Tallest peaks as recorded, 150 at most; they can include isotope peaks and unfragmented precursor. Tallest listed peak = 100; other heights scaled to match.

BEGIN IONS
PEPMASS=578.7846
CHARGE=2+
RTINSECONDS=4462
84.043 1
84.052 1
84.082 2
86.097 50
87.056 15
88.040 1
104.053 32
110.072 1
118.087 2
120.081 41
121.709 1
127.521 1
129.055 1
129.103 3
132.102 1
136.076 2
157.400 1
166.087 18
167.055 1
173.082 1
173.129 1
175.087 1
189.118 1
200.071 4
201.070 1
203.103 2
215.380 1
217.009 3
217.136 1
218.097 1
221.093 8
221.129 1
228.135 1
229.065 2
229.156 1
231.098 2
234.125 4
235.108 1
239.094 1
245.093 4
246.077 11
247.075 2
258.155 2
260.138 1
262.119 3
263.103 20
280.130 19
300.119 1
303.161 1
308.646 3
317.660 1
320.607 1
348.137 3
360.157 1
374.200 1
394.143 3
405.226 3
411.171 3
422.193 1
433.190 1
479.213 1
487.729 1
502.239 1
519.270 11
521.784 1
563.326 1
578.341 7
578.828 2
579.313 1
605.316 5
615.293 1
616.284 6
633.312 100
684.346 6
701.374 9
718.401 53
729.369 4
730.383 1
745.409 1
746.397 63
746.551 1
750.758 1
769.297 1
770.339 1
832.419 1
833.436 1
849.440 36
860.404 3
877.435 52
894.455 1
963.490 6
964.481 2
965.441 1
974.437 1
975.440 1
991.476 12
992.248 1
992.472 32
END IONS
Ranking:
- RTFNNIMNF - 99%
Modifications: none; Cleavages seen: 7 of 8
Marked peaks: 166.087 [y1+]; 280.130 [y2+]; 411.171 [y3+]; 258.155 [b2+]; 405.226 [b3+]; 519.270 [b4+]; 260.138 [b4++]; 633.312 [b5+]; 746.397 [b6+]; 877.435 [b7+]; 991.476 [b8+]; 262.119 [y2-H2O+]; 263.103 [y2-NH3+]; 394.143 [y3-NH3+]; 502.239 [b4-NH3+]; 616.284 [b5-NH3+]; 308.646 [b5-NH3++]; 729.369 [b6-NH3+]; 860.404 [b7-NH3+]; 487.729 [b8-NH3++]; 605.316 [a5+]; 718.401 [a6+]; 849.440 [a7+]; 963.490 [a8+]; 228.135 [int. NI]; 86.097 [imm(L/I)]; 87.056 [imm(N)]; 104.053 [imm(M)]; 120.081 [imm(F)]

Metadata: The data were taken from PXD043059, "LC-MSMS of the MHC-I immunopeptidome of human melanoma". Derived from Homo sapiens. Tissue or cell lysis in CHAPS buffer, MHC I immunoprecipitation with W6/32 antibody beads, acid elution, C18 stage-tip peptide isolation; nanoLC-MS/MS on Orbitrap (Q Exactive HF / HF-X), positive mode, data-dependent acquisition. Sample conditions: extract: MHC class I immunoprecipitated peptides. Protease: none.